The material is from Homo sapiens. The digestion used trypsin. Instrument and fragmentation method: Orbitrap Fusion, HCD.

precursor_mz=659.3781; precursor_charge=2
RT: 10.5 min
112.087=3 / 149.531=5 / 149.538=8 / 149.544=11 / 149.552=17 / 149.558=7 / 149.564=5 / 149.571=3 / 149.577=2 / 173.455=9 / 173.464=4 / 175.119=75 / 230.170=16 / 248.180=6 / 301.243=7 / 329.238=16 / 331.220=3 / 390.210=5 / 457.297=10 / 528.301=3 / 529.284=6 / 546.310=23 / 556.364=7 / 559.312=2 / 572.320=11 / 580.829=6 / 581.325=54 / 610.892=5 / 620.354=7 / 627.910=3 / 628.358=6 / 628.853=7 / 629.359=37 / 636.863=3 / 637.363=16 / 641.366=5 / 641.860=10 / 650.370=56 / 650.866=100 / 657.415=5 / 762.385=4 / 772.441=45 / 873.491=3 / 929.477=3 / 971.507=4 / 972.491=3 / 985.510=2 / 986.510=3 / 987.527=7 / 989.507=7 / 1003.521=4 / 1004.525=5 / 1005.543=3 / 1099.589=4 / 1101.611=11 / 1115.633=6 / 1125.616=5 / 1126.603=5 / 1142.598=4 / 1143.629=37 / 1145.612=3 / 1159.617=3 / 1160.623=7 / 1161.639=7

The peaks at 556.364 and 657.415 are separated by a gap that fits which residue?
The spacing of 101.051 matches threonine (T), whose residue mass is 101.048.

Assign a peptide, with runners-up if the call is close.
[TMT6plex]-VQVTDTNRR - 0.99

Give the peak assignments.
112.087 immonium R-NH3 | 175.119 y1 | 230.170 cleaved tag | 301.243 a1 | 329.238 b1 | 331.220 y2 | 457.297 b2 | 528.301 y4-H2O | 529.284 y4-NH3 | 546.310 y4 | 556.364 b3 | 572.320 b8^2+ | 650.370 parent-H2O^2+ | 650.866 parent-NH3^2+ | 657.415 b4 | 762.385 y6 | 772.441 b5 | 873.491 b6 | 971.507 y8-H2O | 972.491 y8-NH3 | 987.527 b7 | 989.507 y8 | 1115.633 a8 | 1125.616 b8-H2O | 1126.603 b8-NH3 | 1143.629 b8

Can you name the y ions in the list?
y1, y2, y4, y6 and y8.

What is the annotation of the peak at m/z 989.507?
The identity of the m/z 989.507 peak is y8: the last 8 residues (QVTDTNRR), charge 1+.

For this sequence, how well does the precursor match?
Error +4.0 ppm vs. calculated m/z 659.3755.